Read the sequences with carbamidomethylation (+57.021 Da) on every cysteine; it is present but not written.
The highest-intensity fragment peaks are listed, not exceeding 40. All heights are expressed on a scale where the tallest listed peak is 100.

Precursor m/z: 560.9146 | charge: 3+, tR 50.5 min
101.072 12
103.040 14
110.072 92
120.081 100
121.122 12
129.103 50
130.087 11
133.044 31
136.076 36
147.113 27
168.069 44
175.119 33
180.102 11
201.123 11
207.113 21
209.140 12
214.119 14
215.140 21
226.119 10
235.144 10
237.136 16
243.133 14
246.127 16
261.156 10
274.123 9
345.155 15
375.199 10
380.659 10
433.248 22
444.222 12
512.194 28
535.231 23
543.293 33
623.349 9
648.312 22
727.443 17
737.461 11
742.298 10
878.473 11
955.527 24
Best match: HVDCFTCIICNNK
Match confidence: firm, 99%
PTMs: only the fixed ones
Calculated mass: 1679.7218 Da
Precursor error: +0.1 ppm
Share of listed intensity explained: 53%
Residues the ladder does not order: H1-V2, D3-C4, F5-T6, C7-I8
Assigned peaks: imm(H) = 110.072; imm(F) = 120.081; y1-H2O = 129.103; y1-NH3 = 130.087; imm(C(cam)) = 133.044; y1 = 147.113; a2 = 209.140; b2 = 237.136; internal-CI-CO = 246.127; y2 = 261.156; internal-CI = 274.123; y3 = 375.199; b6++ = 380.659; b4 = 512.194; y4 = 535.231; y5 = 648.312; b6-H2O = 742.298

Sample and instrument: Origin (species): Homo sapiens. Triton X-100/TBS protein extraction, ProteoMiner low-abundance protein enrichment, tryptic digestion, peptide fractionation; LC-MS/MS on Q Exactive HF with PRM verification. Sample details: material: colon tissue; method: LC-MS/MS, Q Exactive HF. Dissociation method: HCD.